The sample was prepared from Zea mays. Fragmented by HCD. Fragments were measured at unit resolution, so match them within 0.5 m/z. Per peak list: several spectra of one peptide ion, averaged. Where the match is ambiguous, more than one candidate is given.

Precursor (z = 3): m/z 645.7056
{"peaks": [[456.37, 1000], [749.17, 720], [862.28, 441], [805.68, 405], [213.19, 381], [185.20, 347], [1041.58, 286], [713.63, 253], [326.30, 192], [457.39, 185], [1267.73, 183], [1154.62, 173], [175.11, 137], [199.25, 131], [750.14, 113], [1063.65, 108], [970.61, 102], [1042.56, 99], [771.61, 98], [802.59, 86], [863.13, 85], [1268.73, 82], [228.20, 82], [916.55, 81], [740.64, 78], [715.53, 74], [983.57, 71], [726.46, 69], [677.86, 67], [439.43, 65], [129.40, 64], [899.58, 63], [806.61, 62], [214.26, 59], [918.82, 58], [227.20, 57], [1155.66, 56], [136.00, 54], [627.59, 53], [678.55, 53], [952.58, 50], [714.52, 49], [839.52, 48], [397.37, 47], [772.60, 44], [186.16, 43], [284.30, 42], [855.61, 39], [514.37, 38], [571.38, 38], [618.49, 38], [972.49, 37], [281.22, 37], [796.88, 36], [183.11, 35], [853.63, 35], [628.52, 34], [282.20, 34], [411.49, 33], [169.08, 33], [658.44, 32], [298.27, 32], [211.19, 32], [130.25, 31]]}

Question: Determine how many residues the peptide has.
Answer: A total of 18 residues.

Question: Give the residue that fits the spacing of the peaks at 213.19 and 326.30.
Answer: It works out to 113.11, which fits leucine or isoleucine (L/I) (residue mass 113.08).

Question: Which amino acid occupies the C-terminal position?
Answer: It is arginine (R).

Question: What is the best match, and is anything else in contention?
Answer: VLLIAATNRPDSIDPALR
Posterior probability: 99%
Competing matches: none

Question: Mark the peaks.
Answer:
ion	m/z
y1	175.11
a2	185.20
b2	213.19
a3	298.27
b3	326.30
b4	439.43
y4	456.37
y4 13C	457.39
y5	571.38
y11++	627.59
y12++	677.86
y13++	713.63
y14++	749.17
y7	771.61
y7 13C	772.60
y15++	805.68
y16++	862.28
b9	952.58
y9	983.57

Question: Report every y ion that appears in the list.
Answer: y1, y4, y5, y7, y9, y11, y12, y13, y14, y15 and y16.

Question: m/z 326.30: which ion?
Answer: You are looking at b3 at m/z 326.30, which corresponds to the first 3 residues (VLL), charge 1+.